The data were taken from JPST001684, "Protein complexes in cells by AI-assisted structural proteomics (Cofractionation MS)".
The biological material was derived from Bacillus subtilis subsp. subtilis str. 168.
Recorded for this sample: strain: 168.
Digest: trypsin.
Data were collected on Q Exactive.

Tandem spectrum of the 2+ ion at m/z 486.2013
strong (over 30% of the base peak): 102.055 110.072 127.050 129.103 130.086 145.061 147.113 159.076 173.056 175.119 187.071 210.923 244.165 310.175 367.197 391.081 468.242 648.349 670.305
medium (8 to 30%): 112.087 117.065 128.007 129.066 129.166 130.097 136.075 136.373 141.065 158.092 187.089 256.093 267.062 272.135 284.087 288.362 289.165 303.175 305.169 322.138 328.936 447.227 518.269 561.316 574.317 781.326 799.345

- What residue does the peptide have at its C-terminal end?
  K = lysine.

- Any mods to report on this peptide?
  No, nothing to report.

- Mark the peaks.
  147.113 (y1 +K), 310.175 (y2 +Y), 367.197 (y3 +G), 468.242 (y4 +T), 670.305 (y6 +SD), 799.345 (y7 +E), 173.056 (b2 +DG), 129.103 (y1-H2O), 130.086 (y1-NH3), 284.087 (b3-H2O), 145.061 (a2), 322.138 (internal TGY), 102.055 (imm(E)), 136.075 (imm(Y))

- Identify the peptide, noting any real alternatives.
  1. DGESDTGYK 99%